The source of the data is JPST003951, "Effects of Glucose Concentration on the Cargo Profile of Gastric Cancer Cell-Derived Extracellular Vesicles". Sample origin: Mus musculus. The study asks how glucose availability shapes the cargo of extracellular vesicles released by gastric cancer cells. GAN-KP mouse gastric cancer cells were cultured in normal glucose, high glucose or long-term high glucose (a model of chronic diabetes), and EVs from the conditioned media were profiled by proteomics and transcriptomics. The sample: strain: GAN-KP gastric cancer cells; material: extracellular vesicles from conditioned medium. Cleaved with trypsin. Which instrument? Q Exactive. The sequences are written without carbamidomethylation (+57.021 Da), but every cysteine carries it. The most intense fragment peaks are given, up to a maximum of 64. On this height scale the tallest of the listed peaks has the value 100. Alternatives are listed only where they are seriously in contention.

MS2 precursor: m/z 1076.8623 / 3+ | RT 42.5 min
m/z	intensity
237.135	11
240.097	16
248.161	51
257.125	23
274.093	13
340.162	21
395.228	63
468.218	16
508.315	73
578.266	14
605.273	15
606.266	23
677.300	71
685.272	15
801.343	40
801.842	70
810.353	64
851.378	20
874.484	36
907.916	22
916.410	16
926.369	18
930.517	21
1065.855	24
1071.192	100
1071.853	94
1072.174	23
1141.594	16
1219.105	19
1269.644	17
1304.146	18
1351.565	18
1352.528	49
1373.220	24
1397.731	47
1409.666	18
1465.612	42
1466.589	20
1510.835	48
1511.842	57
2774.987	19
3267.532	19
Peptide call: QQTQHAVEGDCDIHVLKQDGQFSVLFTK
Probability: 0.90
Runners-up: n/a
Chemical formula: C140H218N40O46S; Precursor error: -0.6 ppm; Bond coverage: 10 of 27; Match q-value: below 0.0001; Organism: Bos taurus; Observed mass: 3227.565 Da; Order not shown by the fragments: T3-D12, I13-H14, D19-V24, T27-K28
Fragment ions: 237.135 int. HV; 240.097 b2-17; 248.161 y2; 257.125 b2; 340.162 b3-18; 395.228 y3; 468.218 b4-18; 508.315 y4; 605.273 b5-18; 606.266 b5-17; 677.300 b6-17; 685.272 b12^2+; 801.343 b14-18^2+; 801.842 b14-17^2+; 810.353 b14^2+; 851.378 b15-17^2+; 907.916 b16-17^2+; 916.410 b16^2+; 930.517 y16^2+; 1071.192 precursor-17^3+; 1141.594 y10; 1269.644 y11; 1352.528 b12-17; 1397.731 y12; 1465.612 b13-17; 1510.835 y13; 1511.842 y13 iso1